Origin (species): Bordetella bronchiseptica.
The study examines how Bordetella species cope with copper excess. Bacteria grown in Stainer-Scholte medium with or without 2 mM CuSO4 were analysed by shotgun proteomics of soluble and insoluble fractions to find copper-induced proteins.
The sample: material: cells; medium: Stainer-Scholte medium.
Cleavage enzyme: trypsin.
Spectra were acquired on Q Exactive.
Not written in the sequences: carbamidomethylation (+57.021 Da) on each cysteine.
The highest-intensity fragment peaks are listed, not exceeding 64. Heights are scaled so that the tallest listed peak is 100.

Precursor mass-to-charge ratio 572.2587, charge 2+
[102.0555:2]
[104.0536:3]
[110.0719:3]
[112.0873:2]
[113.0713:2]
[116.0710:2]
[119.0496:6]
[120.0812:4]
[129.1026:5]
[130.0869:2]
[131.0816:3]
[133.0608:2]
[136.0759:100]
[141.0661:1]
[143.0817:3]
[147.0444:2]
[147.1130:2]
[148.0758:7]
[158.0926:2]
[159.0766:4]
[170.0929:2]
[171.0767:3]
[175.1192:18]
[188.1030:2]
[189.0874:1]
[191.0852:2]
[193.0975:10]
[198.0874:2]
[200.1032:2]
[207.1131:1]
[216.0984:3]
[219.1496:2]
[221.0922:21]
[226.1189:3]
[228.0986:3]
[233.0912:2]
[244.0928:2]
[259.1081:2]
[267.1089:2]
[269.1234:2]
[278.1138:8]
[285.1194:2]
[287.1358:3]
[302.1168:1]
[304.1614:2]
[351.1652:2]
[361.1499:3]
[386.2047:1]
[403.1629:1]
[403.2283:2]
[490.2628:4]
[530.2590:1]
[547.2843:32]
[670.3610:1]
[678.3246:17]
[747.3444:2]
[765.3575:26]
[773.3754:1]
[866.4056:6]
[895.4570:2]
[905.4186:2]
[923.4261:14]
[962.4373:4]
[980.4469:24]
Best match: YGGTSMGSVER, 99%
Mods: none | Monoisotopic mass: 1142.5026 Da | Matched intensity: 81% | Bonds covered: 10 of 10 | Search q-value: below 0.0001 | Precursor neutral mass: 1142.503 Da | Stretches of unproven order: none
What each peak is:
[102.0555:2] (immonium E)
[104.0536:3] (immonium M)
[110.0719:3] (?)
[112.0873:2] (immonium R-17)
[113.0713:2] (?)
[116.0710:2] (?)
[119.0496:6] (?)
[120.0812:4] (?)
[129.1026:5] (?)
[130.0869:2] (?)
[131.0816:3] (GT-28 internal)
[133.0608:2] (?)
[136.0759:100] (immonium Y)
[141.0661:1] (GT-18 internal)
[143.0817:3] (?)
[147.0444:2] (?)
[147.1130:2] (?)
[148.0758:7] (?)
[158.0926:2] (y(1)-17)
[159.0766:4] (GT internal)
[170.0929:2] (?)
[171.0767:3] (TS-18 internal)
[175.1192:18] (y(1))
[188.1030:2] (?)
[189.0874:1] (TS internal)
[191.0852:2] (?)
[193.0975:10] (a(2))
[198.0874:2] (GGT-18 internal)
[200.1032:2] (?)
[207.1131:1] (?)
[216.0984:3] (GGT internal)
[219.1496:2] (?)
[221.0922:21] (b(2))
[226.1189:3] (?)
[228.0986:3] (?)
[233.0912:2] (?)
[244.0928:2] (?)
[259.1081:2] (?)
[267.1089:2] (?)
[269.1234:2] (?)
[278.1138:8] (b(3))
[285.1194:2] (?)
[287.1358:3] (y(2)-17)
[302.1168:1] (?)
[304.1614:2] (y(2))
[351.1652:2] (?)
[361.1499:3] (b(4)-18)
[386.2047:1] (y(3)-17)
[403.1629:1] (?)
[403.2283:2] (y(3))
[490.2628:4] (y(4))
[530.2590:1] (y(5)-17)
[547.2843:32] (y(5))
[670.3610:1] (?)
[678.3246:17] (y(6))
[747.3444:2] (y(7)-18)
[765.3575:26] (y(7))
[773.3754:1] (?)
[866.4056:6] (y(8))
[895.4570:2] (?)
[905.4186:2] (y(9)-18)
[923.4261:14] (y(9))
[962.4373:4] (y(10)-18)
[980.4469:24] (y(10))